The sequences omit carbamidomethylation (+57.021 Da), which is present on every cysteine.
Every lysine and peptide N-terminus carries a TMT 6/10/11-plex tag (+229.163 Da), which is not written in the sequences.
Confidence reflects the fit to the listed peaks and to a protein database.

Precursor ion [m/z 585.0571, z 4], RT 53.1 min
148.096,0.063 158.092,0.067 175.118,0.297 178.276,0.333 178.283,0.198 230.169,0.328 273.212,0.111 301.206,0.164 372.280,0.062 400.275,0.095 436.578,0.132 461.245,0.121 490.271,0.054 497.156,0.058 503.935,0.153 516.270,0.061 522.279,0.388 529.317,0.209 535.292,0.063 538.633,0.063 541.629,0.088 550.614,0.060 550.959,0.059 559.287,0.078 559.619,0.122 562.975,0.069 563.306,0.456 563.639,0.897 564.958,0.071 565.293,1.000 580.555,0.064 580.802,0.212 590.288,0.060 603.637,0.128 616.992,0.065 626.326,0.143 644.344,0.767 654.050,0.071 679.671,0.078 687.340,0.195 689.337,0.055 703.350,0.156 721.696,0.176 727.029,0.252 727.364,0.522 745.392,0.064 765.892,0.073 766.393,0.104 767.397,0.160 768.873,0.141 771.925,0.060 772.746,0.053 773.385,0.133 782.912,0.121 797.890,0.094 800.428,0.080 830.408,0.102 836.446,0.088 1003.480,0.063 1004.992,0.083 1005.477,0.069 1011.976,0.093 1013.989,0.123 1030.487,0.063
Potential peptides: unassigned
Precursor neutral mass: 2336.199 Da

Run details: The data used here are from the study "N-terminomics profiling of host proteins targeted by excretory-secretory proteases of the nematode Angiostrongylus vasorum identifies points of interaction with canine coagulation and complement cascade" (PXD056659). Species listed for the study: Canis lupus familiaris and Angiostrongylus vasorum. Sample details: material: serum; health: healthy; tmt channels: Angiostrongylus vasorum ESP-treated and PBS control, 5 dogs each; extract: post-polymer N-terminal peptides (TAILS). Proteins were cut into peptides with trypsin. Instrument and fragmentation method: Orbitrap Fusion Lumos, HCD.